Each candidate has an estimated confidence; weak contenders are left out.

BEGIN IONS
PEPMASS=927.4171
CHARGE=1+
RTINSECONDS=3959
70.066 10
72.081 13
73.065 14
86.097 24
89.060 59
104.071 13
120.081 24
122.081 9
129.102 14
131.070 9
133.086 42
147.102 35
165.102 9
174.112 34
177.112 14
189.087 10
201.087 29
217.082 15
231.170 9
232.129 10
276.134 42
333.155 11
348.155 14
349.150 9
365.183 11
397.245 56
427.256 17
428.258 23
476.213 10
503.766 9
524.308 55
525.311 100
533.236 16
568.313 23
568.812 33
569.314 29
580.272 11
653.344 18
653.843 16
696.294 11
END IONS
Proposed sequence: AEFQGYNV
Posterior probability: 99%
Elemental formula: C42H58N10O14 | Monoisotopic mass: 926.4134 Da | Precursor mass error: -3.9 ppm | Explained intensity: 15% | Bond coverage: 5 of 7 | Protein: Germinal-center associated nuclear protein (MCM3AP, O60318) | Protein positions: 804-811 | Taxon: Homo sapiens
Fragment assignments: {"y2": 232.13, "y5": 580.27, "b2": 201.09, "b3": 348.16, "b4": 476.21, "b5": 533.24, "b6": 696.29, "imm V": 72.08, "imm F": 120.08}

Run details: The sample analysed here came from Homo sapiens. Experimental condition: strain: HMy2.C1R transfected with HLA-B*40:02; material: B lymphoblastoid cells; extract: HLA class I-bound peptides (W6/32 immunoaffinity, acid elution). The workflow contained no protease digestion step. Which instrument and fragmentation? Q Exactive and HCD.